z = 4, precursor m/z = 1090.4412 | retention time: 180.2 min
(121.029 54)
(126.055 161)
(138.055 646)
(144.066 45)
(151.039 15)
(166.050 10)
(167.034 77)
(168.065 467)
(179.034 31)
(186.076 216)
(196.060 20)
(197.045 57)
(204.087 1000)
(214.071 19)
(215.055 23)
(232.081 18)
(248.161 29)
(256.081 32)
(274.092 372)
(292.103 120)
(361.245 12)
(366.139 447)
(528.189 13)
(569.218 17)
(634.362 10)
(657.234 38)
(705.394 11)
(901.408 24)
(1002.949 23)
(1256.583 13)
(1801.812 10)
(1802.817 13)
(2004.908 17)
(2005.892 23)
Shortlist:
#1 TAVNC[+57.0215]SSDFDAC[+57.0215]LITK, glycosylated (about 2556 Da of glycan, composition uncertain), taking the precursor as the M+1 isotope peak (90%)
Neutral mass: 4357.736 Da
Fragment assignments: [(248.16, "y(2)"), (361.25, "y(3)"), (634.36, "y(5)"), (705.39, "y(6)"), (1256.58, "y(11)"), (138.06, "ox HexNAc fragment"), (144.07, "ox HexNAc fragment"), (168.07, "ox HexNAc-2H2O"), (186.08, "ox HexNAc-H2O"), (204.09, "ox HexNAc"), (366.14, "ox HexHexNAc"), (528.19, "ox Hex2HexNAc"), (901.41, "Y0^2"), (1002.95, "Y1^2"), (1801.81, "Y0"), (1802.82, "Y0 13C")]

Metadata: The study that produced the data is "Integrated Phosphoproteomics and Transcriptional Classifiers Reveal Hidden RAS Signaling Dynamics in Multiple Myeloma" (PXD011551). The sample analysed here came from Homo sapiens. Experimental condition: health: multiple myeloma; strain: MM.1S; extract: phosphopeptide enrichment (Fe3+-IMAC). Proteolysis was carried out with trypsin. For these measurements the instrument was Q Exactive Plus and fragmentation was done by HCD.